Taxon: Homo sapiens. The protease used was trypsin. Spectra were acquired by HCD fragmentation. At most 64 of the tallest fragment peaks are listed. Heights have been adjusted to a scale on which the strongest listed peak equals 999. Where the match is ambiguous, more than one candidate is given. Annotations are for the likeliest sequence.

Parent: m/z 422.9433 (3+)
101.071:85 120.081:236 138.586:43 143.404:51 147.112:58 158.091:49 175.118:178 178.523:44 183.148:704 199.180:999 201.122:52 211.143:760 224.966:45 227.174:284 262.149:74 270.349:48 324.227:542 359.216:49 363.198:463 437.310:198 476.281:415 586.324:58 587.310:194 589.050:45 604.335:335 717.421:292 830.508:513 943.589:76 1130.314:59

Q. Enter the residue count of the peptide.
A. Number of residues: 11.

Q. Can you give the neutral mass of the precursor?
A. In daltons, 1265.808, from (m/z − 1.00728) × 3.

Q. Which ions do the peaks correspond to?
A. 175.118: y1 | 262.149: y2 | 363.198: y3 | 476.281: y4 | 604.335: y5 | 717.421: y6 | 359.216: y6²⁺ | 830.508: y7 | 943.589: y8 | 227.174: b2 | 324.227: b3 | 437.310: b4 | 158.091: y1-NH3 | 586.324: y5-H2O | 587.310: y5-NH3 | 199.180: a2 | 183.148: int(IP-CO) | 211.143: int(IP) | 101.071: imm. Q

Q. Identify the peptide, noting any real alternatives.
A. LIPLLLQLTSR
Match confidence: 0.99
Not ruled out: nothing close

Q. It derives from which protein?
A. BOS complex subunit NOMO1 (NOMO1, Q15155), residues 1180 to 1190 (not unique: other genes encoding it, 2).